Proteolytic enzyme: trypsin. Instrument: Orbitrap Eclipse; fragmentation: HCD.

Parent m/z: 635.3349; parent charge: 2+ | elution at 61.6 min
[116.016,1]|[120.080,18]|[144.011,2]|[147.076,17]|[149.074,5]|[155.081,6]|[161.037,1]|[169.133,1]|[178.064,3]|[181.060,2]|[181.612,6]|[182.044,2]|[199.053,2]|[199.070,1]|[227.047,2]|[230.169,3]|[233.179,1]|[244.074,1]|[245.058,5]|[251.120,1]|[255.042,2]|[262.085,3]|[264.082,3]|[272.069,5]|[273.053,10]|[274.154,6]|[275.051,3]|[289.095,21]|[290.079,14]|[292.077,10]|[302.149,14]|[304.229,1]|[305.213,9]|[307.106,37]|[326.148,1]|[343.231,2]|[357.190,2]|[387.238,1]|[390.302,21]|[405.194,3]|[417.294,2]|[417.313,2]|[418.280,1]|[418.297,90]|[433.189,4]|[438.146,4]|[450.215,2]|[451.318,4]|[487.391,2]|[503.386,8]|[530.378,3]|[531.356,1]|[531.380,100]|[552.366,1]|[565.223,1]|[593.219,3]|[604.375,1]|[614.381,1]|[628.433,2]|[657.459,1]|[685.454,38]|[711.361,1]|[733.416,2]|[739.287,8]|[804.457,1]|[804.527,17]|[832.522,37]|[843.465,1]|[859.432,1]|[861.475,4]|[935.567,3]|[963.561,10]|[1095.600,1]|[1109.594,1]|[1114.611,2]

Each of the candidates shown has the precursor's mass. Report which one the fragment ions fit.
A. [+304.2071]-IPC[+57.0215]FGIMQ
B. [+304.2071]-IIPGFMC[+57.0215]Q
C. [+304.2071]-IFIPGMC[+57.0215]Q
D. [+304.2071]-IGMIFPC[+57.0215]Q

The answer is B. b and y ions matched: 2 for A, 10 for B, 6 for C and 4 for D.

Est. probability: 99%
Peak assignments: 147.08 y_1, 307.11 y_2, 438.15 y_3, 739.29 y_6, 418.30 b_1, 531.38 b_2, 628.43 b_3, 685.45 b_4, 832.52 b_5, 963.56 b_6, 289.10 y_2-H2O, 290.08 y_2-NH3, 390.30 a_1, 503.39 a_2, 657.46 a_4, 804.53 a_5, 935.57 a_6, 155.08 internal PG, 264.08 internal MC[+57.0215]-CO, 292.08 internal MC[+57.0215], 302.15 internal PGF, 433.19 internal PGFM, 593.22 internal PGFMC[+57.0215], 120.08 immonium F, 305.21 tag ion